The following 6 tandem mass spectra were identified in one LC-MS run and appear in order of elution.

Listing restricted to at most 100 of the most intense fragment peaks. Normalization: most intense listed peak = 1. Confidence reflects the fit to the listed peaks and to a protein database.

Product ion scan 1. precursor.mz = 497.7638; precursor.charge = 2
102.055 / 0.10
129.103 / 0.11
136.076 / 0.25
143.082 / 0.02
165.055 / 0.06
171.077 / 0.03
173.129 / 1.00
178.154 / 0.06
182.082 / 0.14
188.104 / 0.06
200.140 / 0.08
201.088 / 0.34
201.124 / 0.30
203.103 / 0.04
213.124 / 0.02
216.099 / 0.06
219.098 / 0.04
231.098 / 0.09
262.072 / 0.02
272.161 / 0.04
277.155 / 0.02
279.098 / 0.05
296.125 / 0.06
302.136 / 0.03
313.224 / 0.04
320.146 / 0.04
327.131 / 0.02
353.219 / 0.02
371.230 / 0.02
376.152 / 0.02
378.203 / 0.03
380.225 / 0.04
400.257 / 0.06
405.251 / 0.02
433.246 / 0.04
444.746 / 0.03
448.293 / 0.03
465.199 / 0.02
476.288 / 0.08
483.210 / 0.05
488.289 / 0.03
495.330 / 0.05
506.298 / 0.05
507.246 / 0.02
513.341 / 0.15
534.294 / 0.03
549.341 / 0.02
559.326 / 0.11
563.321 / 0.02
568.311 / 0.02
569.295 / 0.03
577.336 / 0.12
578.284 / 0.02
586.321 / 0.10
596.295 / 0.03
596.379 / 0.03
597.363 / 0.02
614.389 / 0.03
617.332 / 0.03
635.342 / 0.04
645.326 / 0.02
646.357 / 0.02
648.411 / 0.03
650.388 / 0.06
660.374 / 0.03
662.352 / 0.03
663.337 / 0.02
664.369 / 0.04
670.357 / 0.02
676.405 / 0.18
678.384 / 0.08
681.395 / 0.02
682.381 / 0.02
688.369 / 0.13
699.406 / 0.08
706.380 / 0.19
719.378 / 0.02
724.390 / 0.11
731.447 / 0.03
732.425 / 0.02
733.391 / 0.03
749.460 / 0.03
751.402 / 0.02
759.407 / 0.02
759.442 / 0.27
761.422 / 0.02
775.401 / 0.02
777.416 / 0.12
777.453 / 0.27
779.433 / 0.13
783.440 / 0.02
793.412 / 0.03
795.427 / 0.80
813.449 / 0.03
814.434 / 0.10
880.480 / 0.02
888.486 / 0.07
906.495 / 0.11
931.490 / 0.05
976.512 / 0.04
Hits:
1. NTEKILNY 0.99
Peak annotations:
immonium E 102.055
immonium Y 136.076
y(1) 182.082
a(2) 188.104
b(2) 216.099
y(2)-NH3 279.098
y(2) 296.125
b(3)-H2O 327.131
EKI-H2O internal 353.219
EKI internal 371.230
b(5)-H2O 568.311
b(5)-NH3 569.295
b(5) 586.321
y(5) 650.388
b(6)-H2O 681.395
b(6)-NH3 682.381
b(6) 699.406
y(6)-H2O 761.422
y(6) 779.433
b(7) 813.449
y(7) 880.480
Likely also present: SLAKIYTEA, 2+, precursor 498.27. Ions: b(2) 201.124, y(2) 219.098, b(3) 272.161, y(3) 320.146, b(4) 400.257, y(4) 483.210, b(5) 513.341, y(5) 596.295, b(6) 676.405, y(6) 724.390, b(7) 777.453, y(7) 795.427, b(8) 906.495

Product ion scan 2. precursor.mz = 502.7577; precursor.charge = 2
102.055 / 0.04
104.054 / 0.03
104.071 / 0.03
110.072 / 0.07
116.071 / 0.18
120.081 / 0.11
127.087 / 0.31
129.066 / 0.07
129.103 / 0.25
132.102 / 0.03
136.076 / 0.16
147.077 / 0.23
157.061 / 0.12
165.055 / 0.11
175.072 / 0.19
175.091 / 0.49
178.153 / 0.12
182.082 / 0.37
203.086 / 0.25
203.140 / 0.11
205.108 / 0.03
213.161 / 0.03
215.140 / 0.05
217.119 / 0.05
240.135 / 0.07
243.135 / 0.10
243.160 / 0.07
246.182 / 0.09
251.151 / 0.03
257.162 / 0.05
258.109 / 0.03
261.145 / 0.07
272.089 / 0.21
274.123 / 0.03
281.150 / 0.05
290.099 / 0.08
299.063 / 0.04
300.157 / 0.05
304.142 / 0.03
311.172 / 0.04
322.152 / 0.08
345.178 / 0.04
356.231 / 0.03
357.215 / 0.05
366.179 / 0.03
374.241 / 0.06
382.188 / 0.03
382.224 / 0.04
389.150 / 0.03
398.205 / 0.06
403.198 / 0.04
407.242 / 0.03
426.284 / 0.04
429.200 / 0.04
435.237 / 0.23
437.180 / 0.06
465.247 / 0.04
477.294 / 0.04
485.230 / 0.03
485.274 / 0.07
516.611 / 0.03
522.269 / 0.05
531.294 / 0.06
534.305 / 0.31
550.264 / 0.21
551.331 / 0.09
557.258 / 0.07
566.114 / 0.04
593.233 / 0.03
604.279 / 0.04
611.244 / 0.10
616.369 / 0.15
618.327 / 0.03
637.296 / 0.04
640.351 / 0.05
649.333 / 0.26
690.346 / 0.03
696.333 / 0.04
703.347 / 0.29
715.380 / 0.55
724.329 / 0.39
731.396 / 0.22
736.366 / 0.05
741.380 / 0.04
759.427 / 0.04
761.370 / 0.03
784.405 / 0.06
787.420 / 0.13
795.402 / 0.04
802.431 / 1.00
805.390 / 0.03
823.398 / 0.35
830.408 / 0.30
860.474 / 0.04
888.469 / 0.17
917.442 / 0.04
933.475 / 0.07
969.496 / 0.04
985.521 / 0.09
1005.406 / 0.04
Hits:
1. AMADLEQKV 0.99
Peak annotations:
immonium E 102.055
immonium M 104.054
a(2) 175.091
b(2) 203.086
y(2) 246.182
b(3) 274.123
ADL internal 300.157
y(3)-H2O 356.231
y(3)-NH3 357.215
y(3) 374.241
b(4) 389.150
ADLE internal 429.200
y(4)-H2O 485.274
y(5) 616.369
y(6) 731.396
y(7) 802.431
y(8) 933.475
Likely also present: SSDPSHLVY, 2+, precursor 502.74. Ions: b(2) 175.072, y(1) 182.082, y(2) 281.150, b(3) 290.099, y(4) 531.294, b(6) 611.244, y(5) 618.327, y(6) 715.380, b(7) 724.329, b(8) 823.398, y(7) 830.408, y(8) 917.442

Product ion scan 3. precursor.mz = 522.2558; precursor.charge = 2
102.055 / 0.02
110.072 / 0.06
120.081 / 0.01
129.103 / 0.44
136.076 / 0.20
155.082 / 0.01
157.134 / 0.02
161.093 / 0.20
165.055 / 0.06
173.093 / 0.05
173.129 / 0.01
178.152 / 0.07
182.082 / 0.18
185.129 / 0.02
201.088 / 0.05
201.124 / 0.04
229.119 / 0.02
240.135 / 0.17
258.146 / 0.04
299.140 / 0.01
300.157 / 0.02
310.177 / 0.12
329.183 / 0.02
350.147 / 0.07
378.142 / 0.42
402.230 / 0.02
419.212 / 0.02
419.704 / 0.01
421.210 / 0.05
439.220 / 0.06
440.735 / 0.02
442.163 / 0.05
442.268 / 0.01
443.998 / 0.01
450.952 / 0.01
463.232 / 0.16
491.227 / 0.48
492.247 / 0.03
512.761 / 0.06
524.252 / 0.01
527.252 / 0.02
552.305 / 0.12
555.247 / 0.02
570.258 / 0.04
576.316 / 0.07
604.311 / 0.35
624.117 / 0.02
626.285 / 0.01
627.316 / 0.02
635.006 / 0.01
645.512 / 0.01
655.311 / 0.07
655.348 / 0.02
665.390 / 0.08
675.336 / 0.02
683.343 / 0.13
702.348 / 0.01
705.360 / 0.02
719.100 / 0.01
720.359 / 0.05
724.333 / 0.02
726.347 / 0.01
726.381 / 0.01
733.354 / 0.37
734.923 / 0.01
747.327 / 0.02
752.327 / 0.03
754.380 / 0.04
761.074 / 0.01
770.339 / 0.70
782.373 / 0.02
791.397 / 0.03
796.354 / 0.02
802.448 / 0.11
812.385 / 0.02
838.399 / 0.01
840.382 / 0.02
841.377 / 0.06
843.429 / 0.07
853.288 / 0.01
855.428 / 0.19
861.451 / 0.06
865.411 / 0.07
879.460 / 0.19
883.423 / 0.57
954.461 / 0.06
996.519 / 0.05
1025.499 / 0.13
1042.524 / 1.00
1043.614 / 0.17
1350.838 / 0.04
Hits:
1. AEKYYDLAA 0.99
Peak annotations:
immonium E 102.055
immonium Y 136.076
y(2) 161.093
a(2) 173.093
b(2) 201.088
DLA internal 300.157
b(3) 329.183
EKY internal 421.210
YYD internal 442.163
b(4) 492.247
YYDL internal 555.247
KYYD internal 570.258
a(5) 627.316
b(5) 655.311
b(6)-H2O 752.327
b(6) 770.339
y(7) 843.429
a(7) 855.428
b(7)-H2O 865.411
b(7) 883.423
b(8) 954.461

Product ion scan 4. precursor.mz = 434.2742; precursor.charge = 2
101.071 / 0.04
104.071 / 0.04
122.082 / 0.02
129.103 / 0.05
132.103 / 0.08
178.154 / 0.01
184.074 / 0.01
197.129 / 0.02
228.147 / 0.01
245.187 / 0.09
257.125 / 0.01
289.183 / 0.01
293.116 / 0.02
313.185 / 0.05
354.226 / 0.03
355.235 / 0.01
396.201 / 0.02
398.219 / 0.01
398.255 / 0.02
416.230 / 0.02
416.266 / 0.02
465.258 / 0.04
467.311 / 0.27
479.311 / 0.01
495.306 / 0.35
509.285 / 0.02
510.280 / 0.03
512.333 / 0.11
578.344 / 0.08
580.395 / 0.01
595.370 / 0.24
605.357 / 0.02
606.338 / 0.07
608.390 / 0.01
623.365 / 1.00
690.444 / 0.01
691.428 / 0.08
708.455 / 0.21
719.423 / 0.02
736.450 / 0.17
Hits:
1. ARGPIQIL 0.95
Peak annotations:
immonium Q 101.071
y(1) 132.103
b(2) 228.147
y(2) 245.187
y(3)-H2O 355.235
a(5) 467.311
b(5) 495.306
a(6) 595.370
b(6)-H2O 605.357
b(6)-NH3 606.338
b(6) 623.365
a(7) 708.455
b(7)-NH3 719.423
b(7) 736.450

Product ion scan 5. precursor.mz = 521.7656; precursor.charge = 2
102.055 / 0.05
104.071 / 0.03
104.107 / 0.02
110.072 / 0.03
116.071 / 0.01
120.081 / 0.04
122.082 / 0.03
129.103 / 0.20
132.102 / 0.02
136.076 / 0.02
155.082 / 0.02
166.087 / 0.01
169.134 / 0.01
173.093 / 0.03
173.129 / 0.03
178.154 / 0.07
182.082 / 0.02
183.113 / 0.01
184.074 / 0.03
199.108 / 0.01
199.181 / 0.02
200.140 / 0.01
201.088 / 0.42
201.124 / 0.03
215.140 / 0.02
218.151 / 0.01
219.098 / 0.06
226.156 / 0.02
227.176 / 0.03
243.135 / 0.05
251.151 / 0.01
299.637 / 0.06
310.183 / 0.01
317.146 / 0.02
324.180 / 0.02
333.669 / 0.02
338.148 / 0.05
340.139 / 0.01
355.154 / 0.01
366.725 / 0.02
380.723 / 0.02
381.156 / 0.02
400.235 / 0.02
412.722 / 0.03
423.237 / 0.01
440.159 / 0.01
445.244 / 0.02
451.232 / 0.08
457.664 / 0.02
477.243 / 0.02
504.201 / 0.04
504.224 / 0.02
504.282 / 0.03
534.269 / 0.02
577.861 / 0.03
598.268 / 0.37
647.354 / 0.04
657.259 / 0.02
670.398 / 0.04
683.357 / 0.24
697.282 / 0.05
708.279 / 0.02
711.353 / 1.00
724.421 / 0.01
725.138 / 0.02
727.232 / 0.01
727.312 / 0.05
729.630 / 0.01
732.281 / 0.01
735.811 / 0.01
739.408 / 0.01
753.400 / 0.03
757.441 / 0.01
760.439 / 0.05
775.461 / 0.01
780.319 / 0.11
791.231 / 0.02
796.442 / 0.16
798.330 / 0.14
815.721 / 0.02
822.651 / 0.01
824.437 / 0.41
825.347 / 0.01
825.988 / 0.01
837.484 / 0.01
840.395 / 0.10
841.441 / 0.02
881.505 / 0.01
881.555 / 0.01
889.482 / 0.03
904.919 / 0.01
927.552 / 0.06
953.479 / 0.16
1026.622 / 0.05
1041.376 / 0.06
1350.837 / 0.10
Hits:
1. AEHLM(ox)LLEA 0.99
Peak annotations:
immonium E 102.055
immonium H 110.072
a(2) 173.093
LL-CO internal 199.181
b(2) 201.088
LE-CO internal 215.140
y(2) 219.098
LL internal 227.176
LE internal 243.135
HL internal 251.151
b(5)(2+) 299.637
b(3) 338.148
b(7)(2+) 412.722
a(4) 423.237
b(4) 451.232
b(8)(2+) 477.243
b(5)-CH4SO 534.269
b(5) 598.268
b(6)-CH4SO 647.354
a(6) 683.357
b(6) 711.353
b(7)-CH4SO 760.439
a(7) 796.442
b(7) 824.437
b(8)-CH4SO 889.482
b(8) 953.479

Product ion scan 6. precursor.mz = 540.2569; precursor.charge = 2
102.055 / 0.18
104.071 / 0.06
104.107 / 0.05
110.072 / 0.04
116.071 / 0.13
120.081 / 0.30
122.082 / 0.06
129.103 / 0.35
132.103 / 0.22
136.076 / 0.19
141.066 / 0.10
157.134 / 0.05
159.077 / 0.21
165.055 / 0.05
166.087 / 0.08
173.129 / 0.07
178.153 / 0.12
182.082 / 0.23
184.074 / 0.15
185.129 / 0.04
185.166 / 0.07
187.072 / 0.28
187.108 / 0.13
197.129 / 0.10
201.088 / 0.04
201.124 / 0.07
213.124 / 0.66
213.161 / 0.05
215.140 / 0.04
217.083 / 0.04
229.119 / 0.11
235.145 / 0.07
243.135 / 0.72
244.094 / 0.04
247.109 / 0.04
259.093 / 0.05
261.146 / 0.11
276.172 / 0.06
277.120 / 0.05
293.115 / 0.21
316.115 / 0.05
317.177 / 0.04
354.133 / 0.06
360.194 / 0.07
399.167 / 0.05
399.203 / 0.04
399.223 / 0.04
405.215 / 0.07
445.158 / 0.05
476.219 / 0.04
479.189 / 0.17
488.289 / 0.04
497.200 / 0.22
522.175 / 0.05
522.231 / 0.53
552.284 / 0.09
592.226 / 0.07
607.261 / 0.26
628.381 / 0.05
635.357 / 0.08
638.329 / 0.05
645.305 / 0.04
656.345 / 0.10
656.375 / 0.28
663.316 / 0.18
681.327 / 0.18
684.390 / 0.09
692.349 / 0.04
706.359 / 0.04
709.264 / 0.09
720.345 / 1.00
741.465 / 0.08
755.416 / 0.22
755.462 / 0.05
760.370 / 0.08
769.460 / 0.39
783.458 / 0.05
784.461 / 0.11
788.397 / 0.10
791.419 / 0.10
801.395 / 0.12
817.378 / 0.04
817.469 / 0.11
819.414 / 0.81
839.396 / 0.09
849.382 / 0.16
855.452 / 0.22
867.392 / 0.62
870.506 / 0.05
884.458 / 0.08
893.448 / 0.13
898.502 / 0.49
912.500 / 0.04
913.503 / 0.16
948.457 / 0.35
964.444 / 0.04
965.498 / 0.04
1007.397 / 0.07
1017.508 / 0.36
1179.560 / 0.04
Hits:
1. GEEEFKFPP 0.99
Peak annotations:
immonium E 102.055
y(1) 116.071
immonium F 120.081
a(2) 159.077
b(2) 187.072
y(2) 213.124
b(3) 316.115
y(3) 360.194
b(4) 445.158
y(4) 488.289
b(5) 592.226
y(5) 635.357
a(7) 839.396
b(7)-H2O 849.382
b(7) 867.392
y(7) 893.448
b(8) 964.444
Likely also present: KM(ox)AEMLVEL, 2+, precursor 540.28. Ions: y(1) 132.103, y(2) 261.146, b(4) 476.219, b(5) 607.261, b(6) 720.345, b(7) 819.414, b(8) 948.457

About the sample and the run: Sample source (organism): Homo sapiens. Sample details: strain: HCT116; material: colon cancer cells. Which protease was used? None; the peptides were measured undigested. The experiment used Orbitrap Fusion Lumos as its mass spectrometer.